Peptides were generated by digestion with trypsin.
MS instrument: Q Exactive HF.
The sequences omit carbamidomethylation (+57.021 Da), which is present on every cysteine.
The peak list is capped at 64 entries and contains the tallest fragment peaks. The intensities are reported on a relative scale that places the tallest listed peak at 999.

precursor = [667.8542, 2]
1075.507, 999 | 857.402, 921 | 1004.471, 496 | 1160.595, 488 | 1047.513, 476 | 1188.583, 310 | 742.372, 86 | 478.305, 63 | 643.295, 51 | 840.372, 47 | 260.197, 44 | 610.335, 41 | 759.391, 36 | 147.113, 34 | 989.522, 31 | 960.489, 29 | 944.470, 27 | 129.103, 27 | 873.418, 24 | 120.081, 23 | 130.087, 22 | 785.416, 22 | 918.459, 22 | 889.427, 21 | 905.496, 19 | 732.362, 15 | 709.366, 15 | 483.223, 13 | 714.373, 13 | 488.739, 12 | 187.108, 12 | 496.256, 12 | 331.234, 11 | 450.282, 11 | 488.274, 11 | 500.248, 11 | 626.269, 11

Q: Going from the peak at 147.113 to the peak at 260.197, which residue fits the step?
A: The difference is 113.084, which corresponds to leucine or isoleucine (L/I), residue mass 113.084.

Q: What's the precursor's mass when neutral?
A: 1333.694 Da, from (m/z − 1.00728) × 2.

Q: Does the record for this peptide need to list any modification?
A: No, none.

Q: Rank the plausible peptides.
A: DVERLEDFALK
Certainty: 99%

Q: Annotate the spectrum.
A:
y1	147.113
y2	260.197
y3	331.234
y4	478.305
y10^2+	610.335
b4	500.248
b6	742.372
b7	857.402
b8	1004.471
b9	1075.507
b10	1188.583
y1-18	129.103
y1-17	130.087
b4-17	483.223
b7-17	840.372
a2	187.108
a9	1047.513
a10	1160.595
immonium F	120.081

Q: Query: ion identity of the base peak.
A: m/z 1075.507 is due to b9, that is, the first 9 residues (DVERLEDFA), charge 1+.

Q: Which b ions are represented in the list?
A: b4, b6, b7, b8, b9 and b10.

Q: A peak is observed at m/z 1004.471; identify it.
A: m/z 1004.471 is due to b8, that is, the first 8 residues (DVERLEDF), charge 1+.

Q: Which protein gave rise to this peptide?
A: Polymorphic pseudokinase ROP5 (ROP5, F2YGR7, Toxoplasma gondii), residues 253 to 263 (other genes whose proteins hold it: 3).